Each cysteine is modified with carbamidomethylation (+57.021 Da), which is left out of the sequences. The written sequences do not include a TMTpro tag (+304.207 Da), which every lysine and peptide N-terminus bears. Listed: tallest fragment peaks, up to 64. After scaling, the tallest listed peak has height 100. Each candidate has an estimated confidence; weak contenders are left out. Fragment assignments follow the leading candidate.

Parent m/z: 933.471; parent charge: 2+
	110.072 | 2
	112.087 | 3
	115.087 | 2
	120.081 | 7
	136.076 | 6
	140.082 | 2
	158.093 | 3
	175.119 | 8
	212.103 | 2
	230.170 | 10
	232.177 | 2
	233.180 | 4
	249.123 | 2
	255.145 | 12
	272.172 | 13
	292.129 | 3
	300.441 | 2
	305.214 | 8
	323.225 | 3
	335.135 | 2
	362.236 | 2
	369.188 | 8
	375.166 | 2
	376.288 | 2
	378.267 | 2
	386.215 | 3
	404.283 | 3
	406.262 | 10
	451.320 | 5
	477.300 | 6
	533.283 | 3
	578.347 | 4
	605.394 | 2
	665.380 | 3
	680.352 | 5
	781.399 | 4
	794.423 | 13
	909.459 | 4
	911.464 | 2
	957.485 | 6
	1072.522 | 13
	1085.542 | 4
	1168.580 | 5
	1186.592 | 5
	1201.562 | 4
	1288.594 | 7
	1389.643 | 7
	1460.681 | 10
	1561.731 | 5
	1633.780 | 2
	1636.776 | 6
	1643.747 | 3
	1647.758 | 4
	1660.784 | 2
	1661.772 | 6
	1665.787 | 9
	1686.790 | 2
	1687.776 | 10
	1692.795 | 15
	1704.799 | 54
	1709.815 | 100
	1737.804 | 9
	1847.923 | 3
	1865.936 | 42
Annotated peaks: Imm-R-NH3 112.087 | Imm-F 120.081 | Imm-Y 136.076 | y(1)-NH3 158.093 | y(1) 175.119 | y(2)-NH3 255.145 | y(2) 272.172 | intact tag 305.214 | y(3)-NH3 369.188 | a(1) 378.267 | y(3) 386.215 | b(1) 406.262 | b(2) 477.300 | y(4) 533.283 | b(3) 578.347 | b(4) 665.380 | y(5) 680.352 | y(6) 781.399 | b(5) 794.423 | y(7) 909.459 | b(6) 957.485 | y(8) 1072.522 | b(7) 1085.542 | b(8)-H2O 1168.580 | b(8) 1186.592 | y(9) 1201.562 | y(10) 1288.594 | y(11) 1389.643 | y(12) 1460.681 | p 1865.936
Best match: TATSEYQTFFNPR
Posterior probability: 99%
Modifications: only the fixed ones
Chemical formula: C78[13C]7H125N19[15N]2O26
Monoisotopic mass: 1864.9280 Da
Bonds covered: 12 of 12
Neutral mass: 1864.927 Da
Order not shown by the fragments: none

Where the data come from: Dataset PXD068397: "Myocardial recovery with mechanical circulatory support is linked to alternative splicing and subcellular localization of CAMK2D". Sampled organism(s): Homo sapiens. The protease used was trypsin. MS instrument: Q Exactive HF-X. Fragments with a clear isotope pattern were recalculated as singly charged ions.